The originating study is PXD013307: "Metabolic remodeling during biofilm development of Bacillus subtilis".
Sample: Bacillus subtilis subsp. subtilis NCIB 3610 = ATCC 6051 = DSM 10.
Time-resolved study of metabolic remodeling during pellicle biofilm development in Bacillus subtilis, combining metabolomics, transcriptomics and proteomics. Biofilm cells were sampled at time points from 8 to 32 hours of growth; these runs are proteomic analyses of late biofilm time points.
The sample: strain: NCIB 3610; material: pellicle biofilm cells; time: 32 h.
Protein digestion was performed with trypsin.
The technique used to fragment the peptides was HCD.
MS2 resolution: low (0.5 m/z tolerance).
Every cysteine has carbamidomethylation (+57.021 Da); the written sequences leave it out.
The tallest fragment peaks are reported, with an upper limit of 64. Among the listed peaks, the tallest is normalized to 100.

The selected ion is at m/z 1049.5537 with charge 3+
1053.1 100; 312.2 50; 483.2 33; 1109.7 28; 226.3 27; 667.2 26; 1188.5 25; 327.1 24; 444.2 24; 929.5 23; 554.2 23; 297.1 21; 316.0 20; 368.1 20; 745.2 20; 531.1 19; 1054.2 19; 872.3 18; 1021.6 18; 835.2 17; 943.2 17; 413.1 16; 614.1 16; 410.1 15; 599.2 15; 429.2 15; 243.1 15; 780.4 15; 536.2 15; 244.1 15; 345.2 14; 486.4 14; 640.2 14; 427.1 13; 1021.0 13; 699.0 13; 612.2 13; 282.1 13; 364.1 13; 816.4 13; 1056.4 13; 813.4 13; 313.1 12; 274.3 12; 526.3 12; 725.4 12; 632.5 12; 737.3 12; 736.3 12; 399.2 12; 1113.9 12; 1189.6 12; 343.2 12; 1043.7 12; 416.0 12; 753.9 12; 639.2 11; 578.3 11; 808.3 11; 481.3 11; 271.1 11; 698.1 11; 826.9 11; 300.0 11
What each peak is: 312.2: y2; 427.1: y3; 872.3: y8; 943.2: y9; 1056.4: y10; 1053.1: y21++; 1109.7: y22++; 345.2: b4; 444.2: b5; 614.1: b7; 745.2: b8; 816.4: b9; 929.5: b10; 410.1: y3-NH3; 327.1: b4-H2O; 483.2: b6-H2O; 1043.7: precursor-H2O+++
Sequence: GESAVGLMALIPQAADALSVPVIAAGGM(ox)IDHR, 90%
Molecular formula: C136H228N38O43S2
Matched intensity: 39%
Cleavages seen: 12 of 31
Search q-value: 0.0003
Source protein: Probable nitronate monooxygenase (yrpB, O05413)